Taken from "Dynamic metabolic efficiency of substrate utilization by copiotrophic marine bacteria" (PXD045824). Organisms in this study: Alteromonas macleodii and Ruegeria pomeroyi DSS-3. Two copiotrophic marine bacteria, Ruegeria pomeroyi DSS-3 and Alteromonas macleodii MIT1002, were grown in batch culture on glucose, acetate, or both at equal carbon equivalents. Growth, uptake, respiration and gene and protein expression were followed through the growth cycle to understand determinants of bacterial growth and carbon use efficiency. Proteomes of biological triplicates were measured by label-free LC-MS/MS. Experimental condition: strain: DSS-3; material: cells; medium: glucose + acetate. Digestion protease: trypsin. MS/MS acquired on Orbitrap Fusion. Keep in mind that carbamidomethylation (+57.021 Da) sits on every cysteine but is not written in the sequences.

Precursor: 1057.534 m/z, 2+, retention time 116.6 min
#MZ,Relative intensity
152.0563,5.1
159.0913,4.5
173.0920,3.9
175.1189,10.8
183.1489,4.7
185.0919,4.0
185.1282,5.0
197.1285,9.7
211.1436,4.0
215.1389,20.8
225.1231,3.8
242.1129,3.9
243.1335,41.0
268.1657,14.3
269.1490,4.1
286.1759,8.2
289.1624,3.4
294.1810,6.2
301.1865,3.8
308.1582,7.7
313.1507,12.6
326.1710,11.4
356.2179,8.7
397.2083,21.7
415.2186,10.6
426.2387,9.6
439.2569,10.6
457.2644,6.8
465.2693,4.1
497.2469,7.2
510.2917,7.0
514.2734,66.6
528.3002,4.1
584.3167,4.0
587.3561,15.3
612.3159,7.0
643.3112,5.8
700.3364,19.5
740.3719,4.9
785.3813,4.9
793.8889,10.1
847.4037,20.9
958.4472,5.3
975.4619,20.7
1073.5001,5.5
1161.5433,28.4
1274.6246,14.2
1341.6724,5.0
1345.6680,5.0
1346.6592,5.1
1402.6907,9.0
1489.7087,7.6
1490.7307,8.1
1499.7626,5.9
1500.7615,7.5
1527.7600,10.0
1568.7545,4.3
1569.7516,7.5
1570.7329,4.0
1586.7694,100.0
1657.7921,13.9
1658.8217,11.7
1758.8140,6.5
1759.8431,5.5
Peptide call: LELTAPSGALWQFGEPGANR
Confidence: almost certain
Close rivals: none
Modifications: none; Elemental formula: C95H144N26O29; Monoisotopic mass: 2113.0593 Da; Share of listed intensity explained: 73%; Bonds covered: 16 of 19; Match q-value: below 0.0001; From protein: Mycothiol-dependent maleylpyruvate isomerase metal-binding domain-containing protein (SPO0581, Q5LVW4); Species: Ruegeria pomeroyi; Precursor neutral mass: 2113.053 Da
Fragment matches:
- immonium W, 159.0913
- internal TA, 173.0920
- y1, 175.1189
- internal PS, 185.0919
- internal AL, 185.1282
- a2, 215.1389
- b2-H2O, 225.1231
- internal PSG, 242.1129
- b2, 243.1335
- internal LTA-H2O, 268.1657
- internal LTA, 286.1759
- y2, 289.1624
- internal APSG, 313.1507
- b3, 356.2179
- internal ELTA, 415.2186
- b4-H2O, 439.2569
- b4, 457.2644
- y5-NH3, 497.2469
- b5-H2O, 510.2917
- y5, 514.2734
- b5, 528.3002
- internal PSGALW, 612.3159
- y6, 643.3112
- y7, 700.3364
- y15-NH3^2+, 785.3813
- y15^2+, 793.8889
- y8, 847.4037
- y9, 975.4619
- y10, 1161.5433
- y11, 1274.6246
- y12, 1345.6680
- y13, 1402.6907
- y14, 1489.7087
- y15-H2O, 1568.7545
- y15-NH3, 1569.7516
- y15, 1586.7694
- y16, 1657.7921